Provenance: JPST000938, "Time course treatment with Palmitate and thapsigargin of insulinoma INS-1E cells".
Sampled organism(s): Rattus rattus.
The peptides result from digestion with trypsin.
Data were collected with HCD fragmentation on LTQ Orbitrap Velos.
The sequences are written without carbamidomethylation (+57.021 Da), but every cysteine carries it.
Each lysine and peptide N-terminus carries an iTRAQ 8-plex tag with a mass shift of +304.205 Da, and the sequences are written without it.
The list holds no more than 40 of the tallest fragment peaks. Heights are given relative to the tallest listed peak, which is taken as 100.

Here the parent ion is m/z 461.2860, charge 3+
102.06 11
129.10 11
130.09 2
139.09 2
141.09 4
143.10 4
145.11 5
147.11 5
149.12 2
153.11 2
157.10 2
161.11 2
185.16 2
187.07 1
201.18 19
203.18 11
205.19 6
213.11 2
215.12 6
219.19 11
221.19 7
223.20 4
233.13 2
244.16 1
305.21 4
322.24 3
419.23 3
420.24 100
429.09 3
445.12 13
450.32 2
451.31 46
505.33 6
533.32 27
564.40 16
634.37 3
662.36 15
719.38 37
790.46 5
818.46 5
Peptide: DIEGVIK
Conf.: 99%
Not ruled out: none found
PTMs: only the fixed ones
Calculated mass: 1380.8438 Da
Error: -5.5 ppm
Matched intensity: 70%
Bonds covered: 6 of 6
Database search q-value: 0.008
Neutral mass: 1380.836 Da
Order not fixed by the main ion series: none
Marked peaks: 102.06 imm(E), 129.10 int GV-28, 157.10 int GV, 187.07 int EG, 305.21 tag ion, 420.24 b1, 451.31 y1, 505.33 a2, 533.32 b2, 564.40 y2, 634.37 a3, 662.36 b3, 719.38 b4, 790.46 a5, 818.46 b5